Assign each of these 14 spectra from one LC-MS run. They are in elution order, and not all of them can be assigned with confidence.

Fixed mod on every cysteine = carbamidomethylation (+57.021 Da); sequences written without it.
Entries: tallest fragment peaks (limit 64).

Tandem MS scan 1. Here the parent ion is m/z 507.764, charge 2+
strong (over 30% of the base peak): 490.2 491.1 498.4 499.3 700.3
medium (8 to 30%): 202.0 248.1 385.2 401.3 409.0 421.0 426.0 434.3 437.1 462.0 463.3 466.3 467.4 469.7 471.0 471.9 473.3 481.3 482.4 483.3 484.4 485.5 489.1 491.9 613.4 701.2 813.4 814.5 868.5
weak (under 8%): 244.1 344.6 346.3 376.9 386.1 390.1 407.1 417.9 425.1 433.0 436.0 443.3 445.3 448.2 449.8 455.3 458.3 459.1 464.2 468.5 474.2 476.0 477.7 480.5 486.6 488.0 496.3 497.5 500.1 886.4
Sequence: SNLSEVTHK
Confidence: almost certain
Precursor neutral mass: 1013.513 Da
Explained peaks: 202.0 is b2, 385.2 is y3, 484.4 is y4, 498.4 is prec-H2O^2+, 613.4 is y5, 700.3 is y6, 701.2 is y6 13C, 813.4 is y7, 814.5 is y7 13C, 868.5 is b8

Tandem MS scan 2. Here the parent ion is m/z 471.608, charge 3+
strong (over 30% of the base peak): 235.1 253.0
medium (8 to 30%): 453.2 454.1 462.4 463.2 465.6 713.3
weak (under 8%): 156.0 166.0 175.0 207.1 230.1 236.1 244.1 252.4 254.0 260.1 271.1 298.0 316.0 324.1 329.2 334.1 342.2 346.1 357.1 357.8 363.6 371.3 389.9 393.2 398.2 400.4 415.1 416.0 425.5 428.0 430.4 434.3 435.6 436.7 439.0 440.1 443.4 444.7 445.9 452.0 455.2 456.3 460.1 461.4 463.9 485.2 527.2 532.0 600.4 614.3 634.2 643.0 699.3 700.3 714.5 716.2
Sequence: KVNEIDTQLKPK
Confidence: more likely than not
Precursor neutral mass: 1411.802 Da
Explained peaks: 244.1 is y2, 453.2 is b4-H2O, 465.6 is prec-H2O^3+, 643.0 is y11^2+, 699.3 is b6, 700.3 is b6 13C

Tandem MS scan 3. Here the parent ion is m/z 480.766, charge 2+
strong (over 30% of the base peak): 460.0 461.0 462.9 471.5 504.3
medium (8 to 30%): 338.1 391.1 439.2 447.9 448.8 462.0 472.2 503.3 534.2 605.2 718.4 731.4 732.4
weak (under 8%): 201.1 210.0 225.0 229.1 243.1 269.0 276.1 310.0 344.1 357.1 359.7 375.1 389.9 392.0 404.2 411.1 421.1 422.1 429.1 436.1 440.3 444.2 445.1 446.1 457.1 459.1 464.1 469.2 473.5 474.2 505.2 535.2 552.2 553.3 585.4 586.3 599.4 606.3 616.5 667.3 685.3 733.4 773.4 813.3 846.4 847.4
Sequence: ELLTLDEK
Confidence: highly likely
Precursor neutral mass: 959.517 Da
Explained peaks: 225.0 is b2-H2O, 243.1 is b2, 276.1 is y2, 338.1 is b3-H2O, 391.1 is y3, 392.0 is y3 13C, 439.2 is b4-H2O, 440.3 is b4-H2O 13C, 471.5 is prec-H2O^2+, 504.3 is y4, 505.2 is y4 13C, 552.2 is b5-H2O, 553.3 is b5-H2O 13C, 605.2 is y5, 606.3 is y5 13C, 667.3 is b6-H2O, 685.3 is b6, 718.4 is y6

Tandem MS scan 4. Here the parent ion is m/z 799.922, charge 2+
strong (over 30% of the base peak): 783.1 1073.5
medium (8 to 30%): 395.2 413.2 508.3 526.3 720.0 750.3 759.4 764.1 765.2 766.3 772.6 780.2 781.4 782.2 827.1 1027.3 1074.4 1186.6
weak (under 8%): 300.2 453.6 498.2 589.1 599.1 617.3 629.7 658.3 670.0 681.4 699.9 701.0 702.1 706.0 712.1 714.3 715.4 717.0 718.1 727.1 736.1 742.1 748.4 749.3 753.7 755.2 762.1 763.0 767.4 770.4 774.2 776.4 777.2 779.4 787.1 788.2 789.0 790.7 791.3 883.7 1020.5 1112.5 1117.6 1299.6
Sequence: SIVLIPDEDGTVNAR
Confidence: highly likely
Precursor neutral mass: 1597.829 Da
Explained peaks: 300.2 is b3, 395.2 is b4-H2O, 413.2 is b4, 508.3 is b5-H2O, 526.3 is b5, 617.3 is y6, 699.9 is y13^2+, 714.3 is y7-H2O, 715.4 is y7-NH3, 1073.5 is y10, 1074.4 is y10 13C, 1112.5 is a11, 1186.6 is y11, 1299.6 is y12

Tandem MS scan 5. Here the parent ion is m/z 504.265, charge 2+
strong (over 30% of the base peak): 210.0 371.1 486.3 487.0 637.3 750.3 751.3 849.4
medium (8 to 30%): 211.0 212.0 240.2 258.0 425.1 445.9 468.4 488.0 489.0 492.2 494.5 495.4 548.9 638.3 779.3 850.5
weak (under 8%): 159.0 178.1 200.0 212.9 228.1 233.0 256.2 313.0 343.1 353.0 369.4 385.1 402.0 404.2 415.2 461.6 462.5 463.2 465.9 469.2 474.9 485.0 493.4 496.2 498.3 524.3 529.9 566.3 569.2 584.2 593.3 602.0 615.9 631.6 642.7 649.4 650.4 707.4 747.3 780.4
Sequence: ASVLPDMFK
Confidence: more likely than not
Precursor neutral mass: 1006.515 Da
Explained peaks: 159.0 is b2, 240.2 is b3-H2O, 258.0 is b3, 371.1 is b4, 425.1 is y3, 495.4 is prec-H2O^2+, 637.3 is y5, 638.3 is y5 13C, 750.3 is y6, 751.3 is y6 13C, 849.4 is y7, 850.5 is y7 13C

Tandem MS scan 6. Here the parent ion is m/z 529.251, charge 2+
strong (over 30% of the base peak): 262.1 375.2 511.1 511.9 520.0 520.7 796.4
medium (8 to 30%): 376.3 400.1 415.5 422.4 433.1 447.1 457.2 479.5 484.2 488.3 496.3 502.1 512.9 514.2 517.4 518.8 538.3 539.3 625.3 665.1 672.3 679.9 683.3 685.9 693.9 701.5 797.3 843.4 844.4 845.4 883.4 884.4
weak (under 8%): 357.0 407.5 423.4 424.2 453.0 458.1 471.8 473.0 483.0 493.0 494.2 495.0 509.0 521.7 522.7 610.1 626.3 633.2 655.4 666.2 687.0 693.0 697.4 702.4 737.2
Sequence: [Gln->pyro-Glu]-QFSSSYLSR
Confidence: highly likely
Precursor neutral mass: 1056.487 Da
Explained peaks: 262.1 is y2, 375.2 is y3, 376.3 is y3 13C, 433.1 is b4, 502.1 is b5-H2O, 520.0 is prec-H2O^2+, 538.3 is y4, 625.3 is y5, 626.3 is y5 13C, 683.3 is b6, 796.4 is b7, 797.3 is b7 13C, 883.4 is b8

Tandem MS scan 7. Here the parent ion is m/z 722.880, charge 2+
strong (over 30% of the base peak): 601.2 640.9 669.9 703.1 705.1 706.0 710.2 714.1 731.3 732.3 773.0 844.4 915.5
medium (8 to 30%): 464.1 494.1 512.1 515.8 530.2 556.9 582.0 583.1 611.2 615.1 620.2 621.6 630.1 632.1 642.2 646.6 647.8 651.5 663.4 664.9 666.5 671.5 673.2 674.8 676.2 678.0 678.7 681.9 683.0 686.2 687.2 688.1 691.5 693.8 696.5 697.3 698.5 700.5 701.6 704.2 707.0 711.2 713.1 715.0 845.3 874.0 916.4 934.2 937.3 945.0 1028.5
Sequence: STDLLALPAVDSDK
Confidence: highly likely
Precursor neutral mass: 1443.745 Da
Explained peaks: 464.1 is y4, 530.2 is b5, 601.2 is b6, 714.1 is prec-H2O^2+, 731.3 is y7, 732.3 is y7 13C, 844.4 is y8, 845.3 is y8 13C, 915.5 is y9, 916.4 is y9 13C, 1028.5 is y10

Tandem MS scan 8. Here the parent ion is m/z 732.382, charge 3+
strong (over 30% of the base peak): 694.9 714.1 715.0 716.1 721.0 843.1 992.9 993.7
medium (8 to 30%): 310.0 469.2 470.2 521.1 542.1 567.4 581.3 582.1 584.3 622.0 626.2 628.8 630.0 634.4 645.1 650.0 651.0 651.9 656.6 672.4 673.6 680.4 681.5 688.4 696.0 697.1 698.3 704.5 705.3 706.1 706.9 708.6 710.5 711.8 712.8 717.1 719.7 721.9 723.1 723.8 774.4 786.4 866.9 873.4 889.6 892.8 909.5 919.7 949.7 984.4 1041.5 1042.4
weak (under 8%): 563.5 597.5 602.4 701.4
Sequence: LPSNVLDPTRNDYIYSSIK
Confidence: highly likely
Precursor neutral mass: 2194.124 Da
Explained peaks: 469.2 is b9^2+, 597.5 is y5, 630.0 is y10^2+, 680.4 is y11^2+, 694.9 is y18^3+, 710.5 is y6, 786.4 is y13^2+, 843.1 is y14^2+, 873.4 is y7, 892.8 is y15^2+, 949.7 is y16^2+, 992.9 is y17^2+, 1041.5 is y18^2+

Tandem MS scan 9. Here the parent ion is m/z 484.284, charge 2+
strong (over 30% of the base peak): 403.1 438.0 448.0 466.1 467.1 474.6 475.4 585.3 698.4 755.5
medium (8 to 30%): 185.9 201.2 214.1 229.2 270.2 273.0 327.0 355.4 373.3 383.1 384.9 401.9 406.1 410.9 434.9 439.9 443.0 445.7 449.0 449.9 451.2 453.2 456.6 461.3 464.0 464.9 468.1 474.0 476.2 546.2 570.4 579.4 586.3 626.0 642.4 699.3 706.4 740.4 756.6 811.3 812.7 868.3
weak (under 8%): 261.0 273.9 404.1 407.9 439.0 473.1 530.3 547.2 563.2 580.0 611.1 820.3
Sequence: VGLLFGFSK
Confidence: more likely than not
Precursor neutral mass: 966.553 Da
Explained peaks: 270.2 is b3, 434.9 is y8^2+, 475.4 is prec-H2O^2+, 530.3 is b5, 585.3 is y5, 586.3 is y5 13C, 698.4 is y6, 699.3 is y6 13C, 811.3 is y7, 868.3 is y8

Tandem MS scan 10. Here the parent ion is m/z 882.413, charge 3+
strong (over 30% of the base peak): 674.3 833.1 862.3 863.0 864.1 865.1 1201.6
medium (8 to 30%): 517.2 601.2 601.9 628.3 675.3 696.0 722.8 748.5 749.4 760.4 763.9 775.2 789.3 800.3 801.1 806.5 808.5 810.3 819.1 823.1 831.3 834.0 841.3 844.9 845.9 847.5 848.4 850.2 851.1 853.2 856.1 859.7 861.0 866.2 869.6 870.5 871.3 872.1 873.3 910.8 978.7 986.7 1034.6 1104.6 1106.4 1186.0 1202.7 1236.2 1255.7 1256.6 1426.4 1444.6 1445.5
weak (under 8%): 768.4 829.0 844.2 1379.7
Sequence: WAVELHDASSSSSSPAFPDPPGFTR
Confidence: highly likely
Precursor neutral mass: 2644.217 Da
Explained peaks: 674.3 is y6, 675.3 is y6 13C, 722.8 is b14^2+ or y14-H2O^2+, 763.9 is y22^3+, 775.2 is y15^2+, 789.3 is y7, 819.1 is y16^2+, 862.3 is y17^2+, 986.7 is b19^2+, 1104.6 is y10, 1201.6 is y11, 1202.7 is y11 13C, 1236.2 is b24^2+, 1444.6 is b14, 1445.5 is b14 13C

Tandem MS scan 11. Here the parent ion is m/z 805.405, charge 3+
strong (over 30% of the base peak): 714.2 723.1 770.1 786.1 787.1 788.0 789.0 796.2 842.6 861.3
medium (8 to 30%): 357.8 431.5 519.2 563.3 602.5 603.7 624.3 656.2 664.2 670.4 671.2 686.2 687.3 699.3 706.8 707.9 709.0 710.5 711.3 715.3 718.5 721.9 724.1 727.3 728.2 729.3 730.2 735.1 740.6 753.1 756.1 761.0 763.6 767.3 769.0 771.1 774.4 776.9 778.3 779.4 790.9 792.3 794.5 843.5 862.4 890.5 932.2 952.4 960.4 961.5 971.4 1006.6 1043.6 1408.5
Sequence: GVEVTDGAIEAPNSIVFPQAENR picked at isotope +1
Confidence: highly likely
Precursor neutral mass: 2413.193 Da (M+1 peak)
Explained peaks: 357.8 is y6^2+, 686.2 is y12^2+, 711.3 is b8-H2O, 714.2 is y6, 715.3 is y6 13C, 718.5 is b15-H2O^2+, 721.9 is y13^2+, 727.3 is b15^2+, 729.3 is b8, 776.9 is b16^2+, 786.1 is y14^2+, 842.6 is b9 or y15^2+, 861.3 is y7, 862.4 is y7 13C, 960.4 is y8, 971.4 is b10

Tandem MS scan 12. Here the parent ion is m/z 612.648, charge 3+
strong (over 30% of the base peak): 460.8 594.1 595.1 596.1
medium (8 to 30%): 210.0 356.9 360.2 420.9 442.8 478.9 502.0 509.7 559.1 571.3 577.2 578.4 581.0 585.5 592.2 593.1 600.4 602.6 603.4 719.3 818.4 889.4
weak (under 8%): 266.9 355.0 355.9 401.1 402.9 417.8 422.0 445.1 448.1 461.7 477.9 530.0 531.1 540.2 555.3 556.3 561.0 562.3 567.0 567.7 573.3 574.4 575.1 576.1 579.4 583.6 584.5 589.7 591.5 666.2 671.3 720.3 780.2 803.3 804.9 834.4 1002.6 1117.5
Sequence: SGGDQILFALDPATQFR
Confidence: highly likely
Precursor neutral mass: 1834.922 Da
Explained peaks: 360.2 is y6^2+, 417.8 is y7^2+, 445.1 is b5, 502.0 is b10^2+, 509.7 is y9^2+, 540.2 is b6-H2O, 559.1 is b11^2+, 671.3 is b7, 719.3 is y6, 720.3 is y6 13C, 818.4 is b8, 834.4 is y7, 889.4 is b9, 1002.6 is b10, 1117.5 is b11

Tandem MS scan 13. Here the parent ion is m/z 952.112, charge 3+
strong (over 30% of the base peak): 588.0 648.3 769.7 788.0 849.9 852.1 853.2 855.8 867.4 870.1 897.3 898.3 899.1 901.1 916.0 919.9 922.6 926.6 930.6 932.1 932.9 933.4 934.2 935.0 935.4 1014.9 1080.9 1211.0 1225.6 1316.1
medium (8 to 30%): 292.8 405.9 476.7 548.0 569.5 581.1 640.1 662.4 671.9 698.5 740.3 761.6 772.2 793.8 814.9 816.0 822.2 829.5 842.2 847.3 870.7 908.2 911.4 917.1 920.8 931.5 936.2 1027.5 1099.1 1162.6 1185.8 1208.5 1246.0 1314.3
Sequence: not identified
Precursor neutral mass: 2853.314 Da

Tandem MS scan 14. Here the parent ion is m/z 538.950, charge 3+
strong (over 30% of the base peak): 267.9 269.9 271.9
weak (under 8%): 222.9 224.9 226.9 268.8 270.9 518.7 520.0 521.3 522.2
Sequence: unassigned
Precursor neutral mass: 1613.828 Da

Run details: Digestion enzyme: trypsin. Which fragmentation method? CID. Fragment masses are of low resolution, good to about 0.5 m/z.